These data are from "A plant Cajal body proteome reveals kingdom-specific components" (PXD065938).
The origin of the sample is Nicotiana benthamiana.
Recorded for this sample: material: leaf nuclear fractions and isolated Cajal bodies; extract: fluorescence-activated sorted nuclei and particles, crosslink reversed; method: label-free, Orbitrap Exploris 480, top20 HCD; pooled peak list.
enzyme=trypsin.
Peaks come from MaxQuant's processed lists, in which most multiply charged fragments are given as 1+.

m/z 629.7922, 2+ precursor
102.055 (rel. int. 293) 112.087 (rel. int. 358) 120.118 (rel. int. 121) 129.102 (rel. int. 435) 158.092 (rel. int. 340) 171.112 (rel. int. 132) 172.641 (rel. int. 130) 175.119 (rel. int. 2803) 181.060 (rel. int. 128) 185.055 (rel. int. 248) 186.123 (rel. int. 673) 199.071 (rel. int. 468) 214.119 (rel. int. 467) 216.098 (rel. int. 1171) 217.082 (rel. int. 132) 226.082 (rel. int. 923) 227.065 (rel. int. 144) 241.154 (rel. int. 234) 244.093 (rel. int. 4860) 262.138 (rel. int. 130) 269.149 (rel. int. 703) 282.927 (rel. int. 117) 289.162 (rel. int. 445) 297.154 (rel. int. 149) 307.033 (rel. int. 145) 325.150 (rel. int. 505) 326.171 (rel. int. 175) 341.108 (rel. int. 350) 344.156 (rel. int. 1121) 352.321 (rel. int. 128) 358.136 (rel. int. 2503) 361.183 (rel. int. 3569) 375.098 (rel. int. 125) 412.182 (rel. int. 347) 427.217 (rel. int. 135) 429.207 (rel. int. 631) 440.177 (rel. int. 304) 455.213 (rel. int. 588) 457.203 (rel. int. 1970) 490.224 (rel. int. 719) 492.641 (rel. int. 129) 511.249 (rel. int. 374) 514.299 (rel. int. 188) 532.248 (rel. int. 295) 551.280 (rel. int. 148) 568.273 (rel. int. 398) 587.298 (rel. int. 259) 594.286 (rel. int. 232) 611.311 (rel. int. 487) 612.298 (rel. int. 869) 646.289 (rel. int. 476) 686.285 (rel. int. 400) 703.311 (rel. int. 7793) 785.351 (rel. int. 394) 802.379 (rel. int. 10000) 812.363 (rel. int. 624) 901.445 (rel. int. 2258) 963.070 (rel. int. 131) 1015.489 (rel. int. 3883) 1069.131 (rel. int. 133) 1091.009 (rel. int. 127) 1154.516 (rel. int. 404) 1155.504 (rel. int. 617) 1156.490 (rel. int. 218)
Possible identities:
1) NENVVGNNENR | 99%
Formula: C48H79N19O21
Monoisotopic mass: 1257.5698 Da
Mass error: +0.0 ppm
Explained intensity: 73%
Bonds covered: 8 of 10
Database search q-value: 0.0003
Observed mass: 1257.570 Da
Residues the ladder does not order: N1-E2, N8-E9
Fragment matches:
802.38: y7
703.31: y6
244.09: b2
1015.49: y9
175.12: y1
358.14: b3
901.45: y8
457.20: b4
216.10: a2
226.08: b2-H2O
186.12: int(NV-CO)
429.21: a4
646.29: y5
214.12: int(NV)
289.16: y2
686.29: y6-NH3
785.35: y7-NH3
112.09: R-NH3 immonium
341.11: b3-NH3
158.09: y1-NH3
440.18: b4-NH3
532.25: y4
102.06: E immonium
227.07: b2-NH3